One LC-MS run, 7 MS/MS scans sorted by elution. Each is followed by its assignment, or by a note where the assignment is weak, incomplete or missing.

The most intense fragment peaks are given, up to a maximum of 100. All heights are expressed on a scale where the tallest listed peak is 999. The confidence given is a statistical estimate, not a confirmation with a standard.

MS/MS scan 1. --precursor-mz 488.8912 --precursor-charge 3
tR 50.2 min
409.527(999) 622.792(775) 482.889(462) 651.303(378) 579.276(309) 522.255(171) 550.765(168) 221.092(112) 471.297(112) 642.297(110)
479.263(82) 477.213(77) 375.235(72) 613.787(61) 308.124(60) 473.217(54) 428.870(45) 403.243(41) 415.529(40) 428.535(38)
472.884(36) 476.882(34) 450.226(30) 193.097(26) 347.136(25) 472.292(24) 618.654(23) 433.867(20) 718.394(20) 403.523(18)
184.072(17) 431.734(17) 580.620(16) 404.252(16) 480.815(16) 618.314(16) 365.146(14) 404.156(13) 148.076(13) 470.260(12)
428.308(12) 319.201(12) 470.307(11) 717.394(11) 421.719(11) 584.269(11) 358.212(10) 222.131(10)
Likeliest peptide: YGSGGGSGGYGSRRF, firm
Modified residues: none; Calculated mass: 1463.6542 Da; Intensity explained: 60%; Observed mass: 1463.652 Da; Stretches of unproven order: G6-S7, G9-F15
Peaks accounted for: {"421.719": "y7(2+)", "450.226": "y8(2+)", "522.255": "y10(2+)", "550.765": "y11(2+)", "579.276": "y12(2+)", "622.792": "y13(2+)", "415.529": "y13(3+)", "651.303": "y14(2+)", "221.092": "b2", "308.124": "b3", "365.146": "b4", "148.076": "y1-18", "613.787": "y13-18(2+)", "642.297": "y14-18(2+)", "347.136": "b4-18", "404.156": "b5-18", "193.097": "a2", "482.889": "prec-18(3+)"}

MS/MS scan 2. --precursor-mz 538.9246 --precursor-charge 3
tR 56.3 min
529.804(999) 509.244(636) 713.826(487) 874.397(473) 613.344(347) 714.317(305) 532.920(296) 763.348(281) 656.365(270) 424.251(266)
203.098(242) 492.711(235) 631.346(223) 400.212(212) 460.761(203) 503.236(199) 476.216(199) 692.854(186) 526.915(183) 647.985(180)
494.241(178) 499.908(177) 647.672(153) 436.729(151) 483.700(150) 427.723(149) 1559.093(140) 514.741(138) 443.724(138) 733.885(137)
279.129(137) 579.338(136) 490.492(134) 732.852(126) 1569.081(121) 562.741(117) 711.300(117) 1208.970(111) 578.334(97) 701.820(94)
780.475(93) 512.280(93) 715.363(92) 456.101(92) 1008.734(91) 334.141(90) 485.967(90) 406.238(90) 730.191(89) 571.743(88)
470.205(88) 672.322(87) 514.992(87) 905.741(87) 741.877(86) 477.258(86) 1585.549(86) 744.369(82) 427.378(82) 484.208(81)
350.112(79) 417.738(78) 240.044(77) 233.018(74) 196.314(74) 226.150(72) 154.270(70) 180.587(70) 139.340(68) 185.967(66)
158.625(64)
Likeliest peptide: GHQTSAESWGTGRAVA, good
Modified residues: none; Calculated mass: 1613.7546 Da; Intensity explained: 25%; Observed mass: 1613.752 Da; Stretches of unproven order: G1-E7, S8-W9, G10-T11, G12-A14
Peaks accounted for: {"631.346": "y7", "711.300": "b7", "492.711": "b9(2+)", "571.743": "b11(2+)", "713.826": "b14(2+)", "763.348": "b15(2+)", "613.344": "y7-18", "400.212": "y8-18(2+)", "443.724": "y9-18(2+)", "701.820": "y14-18(2+)", "483.700": "b9-18(2+)", "484.208": "b9-17(2+)", "562.741": "b11-18(2+)", "532.920": "prec-18(3+)"}

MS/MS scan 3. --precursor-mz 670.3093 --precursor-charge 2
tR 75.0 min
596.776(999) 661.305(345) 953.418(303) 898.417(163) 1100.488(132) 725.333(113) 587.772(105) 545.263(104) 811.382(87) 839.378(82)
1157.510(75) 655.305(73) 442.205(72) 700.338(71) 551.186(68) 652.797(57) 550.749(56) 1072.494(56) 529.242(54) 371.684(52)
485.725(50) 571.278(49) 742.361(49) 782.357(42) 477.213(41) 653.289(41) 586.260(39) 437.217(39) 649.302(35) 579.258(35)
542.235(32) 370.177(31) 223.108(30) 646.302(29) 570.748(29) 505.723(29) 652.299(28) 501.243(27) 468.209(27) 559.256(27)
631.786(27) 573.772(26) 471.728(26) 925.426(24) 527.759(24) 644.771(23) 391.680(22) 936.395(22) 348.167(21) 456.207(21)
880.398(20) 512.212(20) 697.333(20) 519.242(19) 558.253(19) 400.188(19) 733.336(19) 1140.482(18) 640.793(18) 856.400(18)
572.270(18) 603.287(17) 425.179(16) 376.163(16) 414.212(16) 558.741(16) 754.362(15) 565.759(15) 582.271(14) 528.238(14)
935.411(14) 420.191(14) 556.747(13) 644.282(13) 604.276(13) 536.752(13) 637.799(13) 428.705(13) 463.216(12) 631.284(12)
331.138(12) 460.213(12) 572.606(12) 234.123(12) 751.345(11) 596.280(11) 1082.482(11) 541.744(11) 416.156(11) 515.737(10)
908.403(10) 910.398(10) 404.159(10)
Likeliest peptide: [-17.0265]-QSSRSGRGGNFGF, firm
Modified residues: cyclisation to pyroglutamate on the N-terminus; Calculated mass: 1338.6065 Da; Intensity explained: 49%; Observed mass: 1338.604 Da; Stretches of unproven order: Q1-S2
Peaks accounted for: {"223.108": "y2", "370.177": "y3", "754.362": "y7", "811.382": "y8", "898.417": "y9", "527.759": "y10(2+)", "571.278": "y11(2+)", "442.205": "b4", "529.242": "b5", "586.260": "b6", "742.361": "b7", "371.684": "b7(2+)", "856.400": "b9", "428.705": "b9(2+)", "485.725": "b10(2+)", "559.256": "b11(2+)", "587.772": "b12(2+)", "880.398": "y9-18", "425.179": "b4-17", "512.212": "b5-17", "725.333": "b7-17", "782.357": "b8-17", "391.680": "b8-17(2+)", "839.378": "b9-17", "420.191": "b9-17(2+)", "953.418": "b10-17", "477.213": "b10-17(2+)", "1100.488": "b11-17", "550.749": "b11-17(2+)", "1157.510": "b12-17", "579.258": "b12-17(2+)", "414.212": "a4", "501.243": "a5", "661.305": "prec-18(2+)", "376.163": "GGNF internal"}

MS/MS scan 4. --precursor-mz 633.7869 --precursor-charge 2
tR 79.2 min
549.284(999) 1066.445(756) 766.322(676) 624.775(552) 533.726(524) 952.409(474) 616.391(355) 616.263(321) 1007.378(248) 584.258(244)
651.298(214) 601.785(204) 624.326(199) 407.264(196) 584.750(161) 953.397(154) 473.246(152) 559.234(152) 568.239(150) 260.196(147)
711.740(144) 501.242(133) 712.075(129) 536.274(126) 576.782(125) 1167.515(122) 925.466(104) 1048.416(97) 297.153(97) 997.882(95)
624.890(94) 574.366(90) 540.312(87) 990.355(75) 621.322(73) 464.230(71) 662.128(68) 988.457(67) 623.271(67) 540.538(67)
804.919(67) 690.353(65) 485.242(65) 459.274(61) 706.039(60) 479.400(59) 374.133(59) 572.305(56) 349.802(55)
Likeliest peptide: VTNWDDM[+15.9949]EKI, firm
Modified residues: oxidation on M7; Calculated mass: 1265.5598 Da; Intensity explained: 57%; Observed mass: 1265.559 Da; Stretches of unproven order: M7-E8
Peaks accounted for: {"260.196": "y2", "536.274": "y4", "651.298": "y5", "766.322": "y6", "952.409": "y7", "1066.445": "y8", "533.726": "y8(2+)", "1167.515": "y9", "584.258": "y9(2+)", "501.242": "b4", "616.263": "b5", "1007.378": "b8", "568.239": "b9(2+)", "297.153": "b3-18", "990.355": "b8-17", "559.234": "b9-18(2+)", "473.246": "a4", "601.785": "prec-64(2+)", "624.775": "prec-18(2+)"}

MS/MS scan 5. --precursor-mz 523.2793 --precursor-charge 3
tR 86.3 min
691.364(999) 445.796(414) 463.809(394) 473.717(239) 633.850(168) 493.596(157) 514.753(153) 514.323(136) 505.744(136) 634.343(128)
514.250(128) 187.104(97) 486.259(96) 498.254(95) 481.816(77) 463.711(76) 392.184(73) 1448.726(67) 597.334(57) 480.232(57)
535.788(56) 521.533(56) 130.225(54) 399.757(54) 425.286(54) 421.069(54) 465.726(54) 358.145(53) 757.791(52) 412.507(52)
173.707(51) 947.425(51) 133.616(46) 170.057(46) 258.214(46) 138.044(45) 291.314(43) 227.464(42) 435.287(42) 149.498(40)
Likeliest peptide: WRIEGSNKVPVDPA, good
Modified residues: none; Calculated mass: 1566.8154 Da; Intensity explained: 30%; Observed mass: 1566.816 Da; Stretches of unproven order: W1-K8, P10-V11, P13-A14
Peaks accounted for: {"498.254": "y5", "486.259": "b8(2+)", "535.788": "b9(2+)", "633.850": "b11(2+)", "691.364": "b12(2+)"}

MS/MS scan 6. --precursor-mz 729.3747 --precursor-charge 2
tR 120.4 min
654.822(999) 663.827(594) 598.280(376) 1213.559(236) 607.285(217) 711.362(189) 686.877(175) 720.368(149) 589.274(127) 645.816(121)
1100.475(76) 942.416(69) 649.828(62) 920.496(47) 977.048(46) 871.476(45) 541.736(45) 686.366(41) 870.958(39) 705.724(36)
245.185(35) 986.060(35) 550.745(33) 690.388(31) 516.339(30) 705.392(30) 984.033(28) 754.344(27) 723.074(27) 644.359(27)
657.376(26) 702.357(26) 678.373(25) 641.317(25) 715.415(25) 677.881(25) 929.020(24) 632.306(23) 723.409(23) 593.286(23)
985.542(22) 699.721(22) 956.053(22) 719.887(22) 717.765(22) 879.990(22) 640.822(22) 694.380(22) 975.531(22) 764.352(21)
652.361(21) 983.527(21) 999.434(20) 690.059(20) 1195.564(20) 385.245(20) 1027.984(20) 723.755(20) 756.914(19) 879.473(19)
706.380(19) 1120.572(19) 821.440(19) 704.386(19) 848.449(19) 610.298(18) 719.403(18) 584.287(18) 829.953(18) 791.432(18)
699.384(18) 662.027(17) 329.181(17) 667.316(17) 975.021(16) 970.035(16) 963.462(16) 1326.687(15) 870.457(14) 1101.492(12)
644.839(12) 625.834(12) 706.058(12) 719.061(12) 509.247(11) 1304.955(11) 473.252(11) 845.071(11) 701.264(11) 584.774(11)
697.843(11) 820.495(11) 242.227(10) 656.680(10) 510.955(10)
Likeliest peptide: HSLGGGTGSGMGTLLI, tentative; HSLGGGTGSGMGTLLL, tentative
Mass alone cannot separate the I and L versions.
Observed mass: 1456.735 Da
Peaks accounted for (top candidate): {"245.185": "y2", "516.339": "y5", "791.432": "y8", "848.449": "y9", "1120.572": "y13", "509.247": "b6", "610.298": "b7", "667.316": "b8", "754.344": "b9", "942.416": "b11", "999.434": "b12", "1100.475": "b13", "550.745": "b13(2+)", "1213.559": "b14", "607.285": "b14(2+)", "663.827": "b15(2+)", "541.736": "b13-18(2+)", "1195.564": "b14-18", "598.280": "b14-18(2+)", "654.822": "b15-18(2+)", "720.368": "prec-18(2+)", "385.245": "GTLL internal"}

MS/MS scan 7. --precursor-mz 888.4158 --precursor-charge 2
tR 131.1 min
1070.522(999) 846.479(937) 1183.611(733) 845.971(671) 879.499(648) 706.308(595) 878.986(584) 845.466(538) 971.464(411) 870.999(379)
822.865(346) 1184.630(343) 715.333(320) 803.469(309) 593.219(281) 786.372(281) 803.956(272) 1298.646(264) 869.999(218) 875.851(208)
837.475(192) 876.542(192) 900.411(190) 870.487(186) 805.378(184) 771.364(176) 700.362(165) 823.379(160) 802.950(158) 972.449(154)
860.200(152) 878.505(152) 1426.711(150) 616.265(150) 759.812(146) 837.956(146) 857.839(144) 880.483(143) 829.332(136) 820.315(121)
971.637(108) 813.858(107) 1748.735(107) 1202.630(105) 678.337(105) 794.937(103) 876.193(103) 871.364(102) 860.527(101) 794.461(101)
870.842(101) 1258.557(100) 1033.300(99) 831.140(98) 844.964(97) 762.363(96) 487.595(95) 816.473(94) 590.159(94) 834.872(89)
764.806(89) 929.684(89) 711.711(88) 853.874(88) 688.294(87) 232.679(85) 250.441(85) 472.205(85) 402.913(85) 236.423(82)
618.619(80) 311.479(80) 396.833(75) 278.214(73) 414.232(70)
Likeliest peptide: RAEGSDVANAVLDGADCI, firm
Modified residues: none; Calculated mass: 1774.8156 Da; Intensity explained: 36%; Observed mass: 1774.817 Da; Stretches of unproven order: R1-D6
Peaks accounted for: {"593.219": "y6", "706.308": "y7", "805.378": "y8", "616.265": "b6", "715.333": "b7", "786.372": "b8", "900.411": "b9", "971.464": "b10", "1070.522": "b11", "1183.611": "b12", "1298.646": "b13", "678.337": "b14(2+)", "1426.711": "b15", "771.364": "b16(2+)", "822.865": "b17(2+)", "688.294": "y7-18", "972.449": "y10-18", "1258.557": "y13-17", "762.363": "b16-18(2+)", "813.858": "b17-18(2+)"}

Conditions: Sample: Homo sapiens. Sample details: material: peripheral blood mononuclear cells; clinical group: acute myeloid leukemia; extract: HLA-bound peptides (immunoprecipitation). Which protease was used? None; the peptides were measured undigested. Fragmentation method: CID.